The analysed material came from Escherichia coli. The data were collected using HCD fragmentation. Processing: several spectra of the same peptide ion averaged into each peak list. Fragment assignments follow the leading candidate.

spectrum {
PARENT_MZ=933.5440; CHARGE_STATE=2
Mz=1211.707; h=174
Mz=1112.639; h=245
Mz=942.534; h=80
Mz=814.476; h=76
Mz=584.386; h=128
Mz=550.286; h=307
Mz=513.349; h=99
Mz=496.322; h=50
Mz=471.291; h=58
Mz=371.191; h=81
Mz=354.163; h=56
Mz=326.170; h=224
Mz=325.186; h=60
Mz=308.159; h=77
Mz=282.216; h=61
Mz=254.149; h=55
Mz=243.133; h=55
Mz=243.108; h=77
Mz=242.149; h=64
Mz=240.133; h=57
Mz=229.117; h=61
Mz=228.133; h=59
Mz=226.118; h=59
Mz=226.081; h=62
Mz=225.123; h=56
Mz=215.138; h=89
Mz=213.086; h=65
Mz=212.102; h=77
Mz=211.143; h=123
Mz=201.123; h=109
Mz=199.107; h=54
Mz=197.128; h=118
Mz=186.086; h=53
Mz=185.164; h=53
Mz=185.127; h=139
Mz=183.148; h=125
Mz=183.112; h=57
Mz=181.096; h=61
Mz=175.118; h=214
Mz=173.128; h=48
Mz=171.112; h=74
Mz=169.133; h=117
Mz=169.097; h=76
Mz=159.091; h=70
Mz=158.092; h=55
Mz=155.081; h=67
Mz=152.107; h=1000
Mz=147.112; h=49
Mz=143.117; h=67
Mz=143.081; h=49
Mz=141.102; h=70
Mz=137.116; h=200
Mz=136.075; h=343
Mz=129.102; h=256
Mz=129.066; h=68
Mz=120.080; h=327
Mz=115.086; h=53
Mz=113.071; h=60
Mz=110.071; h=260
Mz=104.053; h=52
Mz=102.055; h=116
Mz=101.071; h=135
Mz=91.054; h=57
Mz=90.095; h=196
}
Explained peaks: 101.071: a1 | 102.055: imm(E) | 158.092: y1-17 | 175.118: y1 | 225.123: b2-17 | 242.149: b2 | 354.163: b3-17 | 371.191: b3 | 496.322: y4-17 | 513.349: y4 | 584.386: y5 | 814.476: y7 | 942.534: y8 | 1112.639: y10 | 1211.707: y11
Interpretation: QLEK[+43.0058]IVGLQTEAPLKR (confidence 0.98)
Modified residues: carbamylation on K4
Formula: C82H144N24O25
Theoretical neutral mass: 1865.0734 Da
Bond coverage: 9 of 15
Protein: Formate acetyltransferase 1 (pflB, P09373)
Organism: Escherichia coli